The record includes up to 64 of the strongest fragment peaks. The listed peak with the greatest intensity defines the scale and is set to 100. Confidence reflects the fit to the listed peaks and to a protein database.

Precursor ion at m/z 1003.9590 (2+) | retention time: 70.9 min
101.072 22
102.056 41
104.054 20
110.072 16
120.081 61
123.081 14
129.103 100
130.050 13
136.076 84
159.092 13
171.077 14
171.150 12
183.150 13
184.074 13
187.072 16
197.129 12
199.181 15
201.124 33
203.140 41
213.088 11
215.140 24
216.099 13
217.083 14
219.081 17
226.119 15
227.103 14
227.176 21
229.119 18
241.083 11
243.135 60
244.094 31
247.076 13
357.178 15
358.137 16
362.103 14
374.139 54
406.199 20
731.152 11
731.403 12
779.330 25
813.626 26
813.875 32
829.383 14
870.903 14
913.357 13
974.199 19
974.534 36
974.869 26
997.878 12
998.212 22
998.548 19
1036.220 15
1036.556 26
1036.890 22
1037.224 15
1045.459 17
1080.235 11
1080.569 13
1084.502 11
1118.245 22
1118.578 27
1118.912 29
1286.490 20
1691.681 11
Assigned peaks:
  203.140 y2
  243.135 b2
  406.199 b3
  779.330 b6
  1691.681 b15
  102.056 a1
  215.140 a2
  244.094 int(GGE)
  357.178 int(GGEI)
  358.137 int(NGGE)
  374.139 int(PM(+15.99)E)
  104.054 immonium M
  136.076 immonium Y
Proposed sequence: ELYPM(+15.99)EPEEEANGGEILA [0.90]
PTMs: oxidation on M5; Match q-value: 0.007; Protein match: Proenkephalin-A (Penk, P22005); Protein's organism: Mus musculus; Observed mass: 2005.903 Da; Residues whose order the peaks leave open: E1-L2, P4-E6, P7-E15, L17-A18

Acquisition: The sample under study is from Mus musculus. Recorded for this sample: material: brain; strain: C57BL/KS; genotype: Lepr db/+; health: lean control; time: age 15 weeks. No protease step here; the peptides were measured undigested. Fragmented by HCD.